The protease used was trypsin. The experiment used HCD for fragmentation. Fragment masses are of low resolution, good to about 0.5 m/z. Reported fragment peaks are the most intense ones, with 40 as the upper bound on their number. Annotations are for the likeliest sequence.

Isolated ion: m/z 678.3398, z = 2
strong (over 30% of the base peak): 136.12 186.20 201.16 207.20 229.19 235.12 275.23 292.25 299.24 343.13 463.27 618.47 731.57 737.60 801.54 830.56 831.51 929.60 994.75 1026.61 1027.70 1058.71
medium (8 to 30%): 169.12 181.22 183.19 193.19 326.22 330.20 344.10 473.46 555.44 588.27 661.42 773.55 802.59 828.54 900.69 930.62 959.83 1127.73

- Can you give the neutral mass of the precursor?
  1354.665 Da [(m/z − 1.00728) × 2].

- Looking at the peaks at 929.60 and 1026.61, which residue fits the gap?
  Taking the difference yields 97.01, in agreement with proline (P), residue mass 97.05.

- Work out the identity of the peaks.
  136.12 (immonium Y) | 201.16 (a2) | 229.19 (b2) | 292.25 (y2-H2O) | 330.20 (b3) | 473.46 (y3) | 555.44 (y9-H2O++) | 588.27 (y4) | 830.56 (y6) | 831.51 (y6 iso1) | 929.60 (y7) | 930.62 (y7 iso1) | 1026.61 (y8) | 1027.70 (y8 iso1) | 1127.73 (y9)

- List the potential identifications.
  IDTPVEIDYYK
Confidence: very strong

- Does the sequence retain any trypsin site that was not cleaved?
  The peptide contains none.

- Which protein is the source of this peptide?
  Aconitate hydratase A (acn, Q9RTN7), residues 874 to 884.

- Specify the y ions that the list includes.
  y3, y4, y6, y7, y8 and y9.

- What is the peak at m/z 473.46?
  m/z 473.46 is labelled y3, which refers to the last 3 residues (YYK), charge 1+.